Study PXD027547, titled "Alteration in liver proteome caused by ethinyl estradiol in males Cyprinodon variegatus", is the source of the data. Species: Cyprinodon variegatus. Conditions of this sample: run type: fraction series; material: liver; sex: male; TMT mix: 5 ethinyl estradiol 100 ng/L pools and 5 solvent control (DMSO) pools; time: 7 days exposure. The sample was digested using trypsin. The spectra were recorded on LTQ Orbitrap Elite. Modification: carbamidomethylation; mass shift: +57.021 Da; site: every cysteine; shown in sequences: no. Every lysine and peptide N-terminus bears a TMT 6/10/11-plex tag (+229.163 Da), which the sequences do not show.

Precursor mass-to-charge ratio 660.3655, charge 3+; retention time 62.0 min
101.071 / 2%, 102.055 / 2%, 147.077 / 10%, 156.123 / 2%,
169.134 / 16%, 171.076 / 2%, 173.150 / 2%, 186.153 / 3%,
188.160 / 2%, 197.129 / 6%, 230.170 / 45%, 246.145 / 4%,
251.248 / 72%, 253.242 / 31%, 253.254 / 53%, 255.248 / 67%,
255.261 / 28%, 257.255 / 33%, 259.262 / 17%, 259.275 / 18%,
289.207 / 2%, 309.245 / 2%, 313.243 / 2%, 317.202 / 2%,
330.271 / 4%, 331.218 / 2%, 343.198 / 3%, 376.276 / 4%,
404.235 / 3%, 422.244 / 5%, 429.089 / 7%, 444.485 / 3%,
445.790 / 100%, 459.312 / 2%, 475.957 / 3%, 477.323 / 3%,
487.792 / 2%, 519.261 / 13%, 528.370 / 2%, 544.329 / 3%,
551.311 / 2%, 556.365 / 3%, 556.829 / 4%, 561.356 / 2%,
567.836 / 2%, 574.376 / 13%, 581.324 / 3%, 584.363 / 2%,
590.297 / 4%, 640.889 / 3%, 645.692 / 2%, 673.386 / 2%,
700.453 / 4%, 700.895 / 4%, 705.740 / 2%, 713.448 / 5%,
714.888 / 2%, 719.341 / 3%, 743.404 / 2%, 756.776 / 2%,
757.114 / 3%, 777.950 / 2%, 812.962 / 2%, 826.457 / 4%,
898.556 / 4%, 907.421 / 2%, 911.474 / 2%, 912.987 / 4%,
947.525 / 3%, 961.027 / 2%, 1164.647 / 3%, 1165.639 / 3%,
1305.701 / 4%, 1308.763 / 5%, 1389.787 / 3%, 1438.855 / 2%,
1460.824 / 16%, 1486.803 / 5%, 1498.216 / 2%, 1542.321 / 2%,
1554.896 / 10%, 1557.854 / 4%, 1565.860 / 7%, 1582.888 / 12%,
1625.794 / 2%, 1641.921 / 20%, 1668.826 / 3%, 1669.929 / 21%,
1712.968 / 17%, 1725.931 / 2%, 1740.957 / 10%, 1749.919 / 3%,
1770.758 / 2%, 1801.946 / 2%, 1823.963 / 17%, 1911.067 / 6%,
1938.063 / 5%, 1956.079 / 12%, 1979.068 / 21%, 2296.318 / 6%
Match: SSN[+0.9840]AESTQTIRPTK
Probability: 90%
Chemical formula: C77[13C]8H145N21[15N]2O30
Theoretical neutral mass: 1978.0737 Da
Precursor error: +0.5 ppm
Matched intensity: 17%
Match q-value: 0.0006
Taxon: Cyprinodon variegatus
Observed mass: 1978.075 Da
Peak assignments: 376.276 y1, 477.323 y2, 574.376 y3, 1389.787 y10, 1460.824 y11, 317.202 b1, 404.235 b2, 519.261 b3, 590.297 b4, 719.341 b5, 907.421 b7, 459.312 y2-H2O, 556.365 y3-H2O, 713.448 y4-NH3, 1557.854 y12-H2O, 289.207 a1, 1979.068 p, 101.071 immonium Q, 102.055 immonium E, 230.170 tag ion